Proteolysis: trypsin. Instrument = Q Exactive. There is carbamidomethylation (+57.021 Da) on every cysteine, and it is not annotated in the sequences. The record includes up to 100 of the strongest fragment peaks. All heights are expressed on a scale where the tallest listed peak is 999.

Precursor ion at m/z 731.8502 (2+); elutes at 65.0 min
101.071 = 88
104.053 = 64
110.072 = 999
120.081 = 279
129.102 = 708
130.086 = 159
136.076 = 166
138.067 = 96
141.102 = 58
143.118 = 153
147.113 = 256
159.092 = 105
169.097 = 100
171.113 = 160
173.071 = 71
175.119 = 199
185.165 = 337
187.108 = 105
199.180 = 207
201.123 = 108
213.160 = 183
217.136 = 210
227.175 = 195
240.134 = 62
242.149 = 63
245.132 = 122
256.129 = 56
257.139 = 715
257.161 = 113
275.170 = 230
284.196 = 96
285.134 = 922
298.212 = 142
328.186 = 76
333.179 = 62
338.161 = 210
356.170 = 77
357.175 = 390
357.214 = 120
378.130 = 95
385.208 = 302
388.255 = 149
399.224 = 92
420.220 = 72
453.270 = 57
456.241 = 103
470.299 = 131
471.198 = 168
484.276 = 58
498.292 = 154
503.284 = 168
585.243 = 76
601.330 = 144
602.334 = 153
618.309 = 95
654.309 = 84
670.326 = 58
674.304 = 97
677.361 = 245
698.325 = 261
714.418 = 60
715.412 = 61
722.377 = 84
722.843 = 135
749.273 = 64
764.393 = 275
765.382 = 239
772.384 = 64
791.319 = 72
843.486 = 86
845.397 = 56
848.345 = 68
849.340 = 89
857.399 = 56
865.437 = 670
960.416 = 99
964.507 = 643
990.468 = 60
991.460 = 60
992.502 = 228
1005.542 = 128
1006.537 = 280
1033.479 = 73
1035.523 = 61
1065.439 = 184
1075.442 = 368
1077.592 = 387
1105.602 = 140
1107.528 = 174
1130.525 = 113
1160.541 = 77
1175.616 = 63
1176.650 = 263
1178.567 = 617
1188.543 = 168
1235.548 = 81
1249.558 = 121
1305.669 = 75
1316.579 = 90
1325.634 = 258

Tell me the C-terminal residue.
The residue is lysine (K).

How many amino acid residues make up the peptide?
13 amino acid residues.

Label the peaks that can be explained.
| m/z | ion |
|---|---|
| 101.071 | immonium Q |
| 110.072 | immonium H |
| 120.081 | immonium F |
| 129.102 | y1-H2O+ |
| 130.086 | y1-NH3+ |
| 143.118 | int. GI-CO |
| 147.113 | y1+ |
| 171.113 | int. GI |
| 242.149 | int. IQ |
| 257.139 | a2+ |
| 257.161 | y2-H2O+ |
| 275.170 | y2+ |
| 285.134 | b2+ |
| 338.161 | b3-H2O+ |
| 356.170 | b3+ |
| 357.175 | int. DIQ |
| 378.130 | int. FDD |
| 388.255 | y3+ |
| 471.198 | b4+ |
| 503.284 | y4+ |
| 585.243 | b6+ |
| 618.309 | y5+ |
| 654.309 | y12-H2O++ |
| 670.326 | a7+ |
| 698.325 | b7+ |
| 722.843 | prec-H2O++ |
| 765.382 | y6+ |
| 845.397 | b8+ |
| 960.416 | b9+ |
| 992.502 | y9+ |
| 1075.442 | b10+ |
| 1107.528 | y10+ |
| 1160.541 | a11+ |
| 1178.567 | y11+ |
| 1188.543 | b11+ |
| 1316.579 | b12+ |
| 1325.634 | y12+ |

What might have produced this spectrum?
HFADGGIFDDIQK (near certain)